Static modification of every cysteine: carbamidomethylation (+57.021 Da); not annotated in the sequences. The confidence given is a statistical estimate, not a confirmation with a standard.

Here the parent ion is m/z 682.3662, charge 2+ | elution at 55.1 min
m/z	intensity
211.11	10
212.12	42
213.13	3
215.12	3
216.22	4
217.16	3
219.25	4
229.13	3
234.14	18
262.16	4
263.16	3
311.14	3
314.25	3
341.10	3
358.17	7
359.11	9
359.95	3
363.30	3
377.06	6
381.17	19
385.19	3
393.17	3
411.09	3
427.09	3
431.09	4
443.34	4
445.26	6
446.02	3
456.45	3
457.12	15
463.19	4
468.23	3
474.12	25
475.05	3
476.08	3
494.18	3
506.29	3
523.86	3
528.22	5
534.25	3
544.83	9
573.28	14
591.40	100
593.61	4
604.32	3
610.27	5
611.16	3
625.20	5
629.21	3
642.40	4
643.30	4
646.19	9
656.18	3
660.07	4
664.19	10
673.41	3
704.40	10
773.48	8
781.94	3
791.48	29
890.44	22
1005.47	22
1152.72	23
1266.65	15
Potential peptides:
* PNFDVSIPLFSK 0.99
Mods: none | Calculated monoisotopic mass: 1362.7184 Da | Precursor error: -0.4 ppm | Matched intensity: 68% | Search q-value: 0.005 | Protein: Exostosin-1 (EXT1, Q16394) | Residues: 228-239 | Measured neutral mass: 1362.718 Da | Residues the ladder does not order: P8-L9, S11-K12
Peaks accounted for: y2 +SK at 234.14; y3 +F at 381.17; y5 +PL at 591.40; y6 +I at 704.40; y7 +S at 791.48; y8 +V at 890.44; y9 +D at 1005.47; y10 +F at 1152.72; y11 +N at 1266.65; b2 +PN at 212.12; b3 +F at 359.11; b4 +D at 474.12; b5 +V at 573.28; b3-H2O at 341.10; b4-NH3 at 457.12; b6-H2O at 642.40; y7-H2O or b7 at 773.48; precursor-H2O 2+ at 673.41; b4 13C at 475.05

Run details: organism=Homo sapiens. For digestion, trypsin was used. Run on Orbitrap Fusion Lumos. Fragment tolerance: 0.5 m/z.